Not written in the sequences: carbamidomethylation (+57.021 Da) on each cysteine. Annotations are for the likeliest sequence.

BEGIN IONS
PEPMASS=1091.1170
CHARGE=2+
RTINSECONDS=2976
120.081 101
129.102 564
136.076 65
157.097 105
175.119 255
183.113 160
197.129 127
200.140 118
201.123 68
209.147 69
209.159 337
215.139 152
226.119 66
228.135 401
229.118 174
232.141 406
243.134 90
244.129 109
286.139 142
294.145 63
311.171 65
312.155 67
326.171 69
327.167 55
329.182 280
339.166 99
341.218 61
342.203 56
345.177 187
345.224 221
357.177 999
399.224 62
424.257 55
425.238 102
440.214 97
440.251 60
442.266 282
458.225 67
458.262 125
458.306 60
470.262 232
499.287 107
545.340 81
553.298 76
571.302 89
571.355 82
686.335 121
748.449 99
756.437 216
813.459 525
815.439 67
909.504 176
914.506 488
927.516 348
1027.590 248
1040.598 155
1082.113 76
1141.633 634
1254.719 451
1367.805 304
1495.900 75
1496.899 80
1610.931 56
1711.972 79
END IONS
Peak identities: 357.177 -> b4, 1141.633 -> y11, 129.102 -> GV-CO internal, 813.459 -> y8, 914.506 -> y9, 1254.719 -> y12, 232.141 -> y2, 228.135 -> b3, 927.516 -> b9, 1367.805 -> y13, 442.266 -> a5, 329.182 -> a4, 175.119 -> y1, 1027.590 -> y10, 470.262 -> b5, 345.224 -> y3, 756.437 -> y7, 345.177 -> TDK internal, 909.504 -> b9-H2O, 229.118 -> VE internal, 183.113 -> SI-H2O internal, 1040.598 -> b10, 215.139 -> IT internal, 286.139 -> GVE internal, 197.129 -> IT-H2O internal, 458.262 -> ITDK internal, 686.335 -> b7, 200.140 -> a3, 244.129 -> DK internal, 157.097 -> GV internal, 339.166 -> b4-H2O, 748.449 -> y14^2, 243.134 -> EI internal, 545.340 -> y5, 1496.899 -> y14 iso1, 1711.972 -> y16, 1082.113 -> precursor-H2O^2, 553.298 -> b6-H2O, 1495.900 -> y14, 201.123 -> SI internal, 399.224 -> GVEI internal, 341.218 -> LIN internal, 458.306 -> y4, 342.203 -> VEI internal, 1610.931 -> y15, 327.167 -> TDK-H2O internal
Proposed sequence: AGVEITDKLINLTGPNSIIGR, secure, 99%
Elemental formula: C95H165N27O31; Theoretical neutral mass: 2180.2165 Da; Matched intensity: 86%; Bond coverage: 17 of 20; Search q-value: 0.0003; Measured neutral mass: 2180.219 Da; Order taken from the database: A1-V3, P15-N16

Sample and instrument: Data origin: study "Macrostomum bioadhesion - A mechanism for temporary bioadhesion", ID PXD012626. Sample species: Macrostomum lignano. Sample conditions: strain: DV1. Proteins were subjected to digestion with trypsin. MS2 spectra: HCD, acquired on Q Exactive.